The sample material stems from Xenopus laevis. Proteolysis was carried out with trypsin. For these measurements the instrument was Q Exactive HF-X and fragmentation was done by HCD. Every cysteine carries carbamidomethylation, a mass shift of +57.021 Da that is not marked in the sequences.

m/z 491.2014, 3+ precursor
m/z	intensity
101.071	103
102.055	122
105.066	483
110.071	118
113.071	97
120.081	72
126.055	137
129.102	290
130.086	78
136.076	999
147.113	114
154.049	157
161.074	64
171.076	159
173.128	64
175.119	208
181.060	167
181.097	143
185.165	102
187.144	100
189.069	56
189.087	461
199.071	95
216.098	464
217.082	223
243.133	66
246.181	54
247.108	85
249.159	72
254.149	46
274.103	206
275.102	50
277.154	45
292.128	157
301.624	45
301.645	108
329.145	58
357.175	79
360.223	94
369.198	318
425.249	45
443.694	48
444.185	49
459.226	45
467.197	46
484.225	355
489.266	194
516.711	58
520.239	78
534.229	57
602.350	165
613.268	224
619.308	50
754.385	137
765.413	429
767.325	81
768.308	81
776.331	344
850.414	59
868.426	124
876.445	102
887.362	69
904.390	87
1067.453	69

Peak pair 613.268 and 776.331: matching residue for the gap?
The residue matching the gap of 163.063 is tyrosine (Y), residue mass 163.063.

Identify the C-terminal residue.
Arginine (R)

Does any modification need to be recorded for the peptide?
Yes. Present: deamidation on N9.

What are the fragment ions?
101.071 -> imm. Q; 102.055 -> imm. E; 110.071 -> imm. H; 136.076 -> imm. Y; 161.074 -> internal-GM-CO; 175.119 -> y1; 189.069 -> internal-GM; 189.087 -> a2; 199.071 -> b2-H2O; 217.082 -> b2; 274.103 -> b3; 292.128 -> internal-YQ; 369.198 -> y3; 443.694 -> y7-H2O++; 444.185 -> y7-NH3++; 467.197 -> y4-NH3; 484.225 -> y4; 534.229 -> y8++; 613.268 -> y5; 776.331 -> y6; 887.362 -> y7-NH3; 904.390 -> y7; 1067.453 -> y8

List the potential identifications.
- SEGMYQYEN[Deamidated]GHR (0.99)